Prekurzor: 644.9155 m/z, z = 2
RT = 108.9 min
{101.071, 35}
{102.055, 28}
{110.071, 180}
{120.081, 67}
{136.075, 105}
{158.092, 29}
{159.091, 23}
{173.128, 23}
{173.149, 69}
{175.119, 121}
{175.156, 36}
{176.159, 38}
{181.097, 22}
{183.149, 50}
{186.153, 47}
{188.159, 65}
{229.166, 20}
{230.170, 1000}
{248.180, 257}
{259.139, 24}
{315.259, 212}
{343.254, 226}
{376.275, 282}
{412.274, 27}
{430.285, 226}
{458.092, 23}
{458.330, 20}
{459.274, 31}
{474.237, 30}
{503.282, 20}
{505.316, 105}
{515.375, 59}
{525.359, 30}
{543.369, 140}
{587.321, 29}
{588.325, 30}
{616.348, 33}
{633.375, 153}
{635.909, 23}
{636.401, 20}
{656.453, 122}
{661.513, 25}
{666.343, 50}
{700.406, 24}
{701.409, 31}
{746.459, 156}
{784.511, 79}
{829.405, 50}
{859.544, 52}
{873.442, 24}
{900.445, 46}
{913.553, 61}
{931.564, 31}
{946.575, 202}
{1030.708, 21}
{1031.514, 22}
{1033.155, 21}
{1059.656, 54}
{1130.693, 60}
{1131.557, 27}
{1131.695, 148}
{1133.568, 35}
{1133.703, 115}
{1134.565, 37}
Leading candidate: (+229.16)-LSILQEK(+229.16)
ID confidence: 85%
Could also be: (+229.16)-ISILQEK(+229.16) (confidence 5%); (+229.16)-LSLLQEK(+229.16) (confidence 5%)
Chemical formula: C53[13C]8H107N11[15N]2O16
Matched intensity: 60%
Bonds covered: 6 of 6
Order not shown by the fragments: none
Ions assigned under the best match: y1 = 376.275 | y2 = 505.316 | y3 = 633.375 | y4 = 746.459 | y5 = 859.544 | y6 = 946.575 | b1 = 343.254 | b2 = 430.285 | b3 = 543.369 | b4 = 656.453 | b5 = 784.511 | b6 = 913.553 | y3-NH3 = 616.348 | b2-H2O = 412.274 | b3-H2O = 525.359 | a1 = 315.259 | a3 = 515.375 | prec-H2O²⁺ = 635.909 | prec-NH3²⁺ = 636.401 | immonium Q = 101.071 | immonium E = 102.055 | tag ion = 230.170

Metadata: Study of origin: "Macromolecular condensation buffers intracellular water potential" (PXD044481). Organism: Mus musculus. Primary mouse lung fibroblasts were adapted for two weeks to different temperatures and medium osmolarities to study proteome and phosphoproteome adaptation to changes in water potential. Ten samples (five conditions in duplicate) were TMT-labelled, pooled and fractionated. Sample details: material: primary lung fibroblasts; tmt channels: control, hypoosmotic, hyperosmotic, low temperature, high temperature (duplicates) mixed in one run. The proteins had been digested by trypsin. How were the spectra acquired? On Q Exactive, using HCD.